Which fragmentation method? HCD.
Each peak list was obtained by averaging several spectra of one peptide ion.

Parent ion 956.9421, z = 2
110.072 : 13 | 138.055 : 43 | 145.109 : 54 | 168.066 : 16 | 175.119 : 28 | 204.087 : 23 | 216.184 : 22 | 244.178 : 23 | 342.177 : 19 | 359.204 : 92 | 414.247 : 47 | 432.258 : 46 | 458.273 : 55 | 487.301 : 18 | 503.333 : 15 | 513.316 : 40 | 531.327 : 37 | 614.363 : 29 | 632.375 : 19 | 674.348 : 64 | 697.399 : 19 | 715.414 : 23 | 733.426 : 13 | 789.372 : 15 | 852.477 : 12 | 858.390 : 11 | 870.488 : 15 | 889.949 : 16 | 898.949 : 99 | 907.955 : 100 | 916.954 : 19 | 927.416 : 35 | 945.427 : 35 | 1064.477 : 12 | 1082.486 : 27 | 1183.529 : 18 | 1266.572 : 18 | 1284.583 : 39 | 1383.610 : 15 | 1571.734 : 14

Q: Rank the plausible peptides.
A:
1. [iTRAQ4plex]-VSTVTTHSS[Phospho]DSEVPSR (0.95)

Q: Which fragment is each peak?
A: Imm-H = 110.072, intact tag = 145.109, y1+ = 175.119, a1+ = 216.184, b1+ = 244.178, y3-NH3+ = 342.177, y3+ = 359.204, b3-H2O+ = 414.247, b3+ = 432.258, y4+ = 458.273, a4+ = 503.333, b4-H2O+ = 513.316, b4+ = 531.327, b5-H2O+ = 614.363, b5+ = 632.375, y6+ = 674.348, b6-H2O+ = 715.414, b6+ = 733.426, y7+ = 789.372, b7-H2O+ = 852.477, y8-H3PO4+ = 858.390, b7+ = 870.488, parent-H3PO4++ = 907.955, y9-H3PO4+ = 945.427, y10-H3PO4+ = 1082.486, y11-H3PO4+ = 1183.529, y12-H3PO4+ = 1284.583, y15-H3PO4+ = 1571.734

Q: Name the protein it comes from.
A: Clusterin (Clu, Q06890), residues 385 to 400.

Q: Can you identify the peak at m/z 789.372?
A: You are looking at y7+ at m/z 789.372, which corresponds to the last 7 residues (DSEVPSR), charge 1+.

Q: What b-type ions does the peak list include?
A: b1, b3, b4, b5, b6 and b7.

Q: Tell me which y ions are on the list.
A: y1, y3, y4, y6 and y7.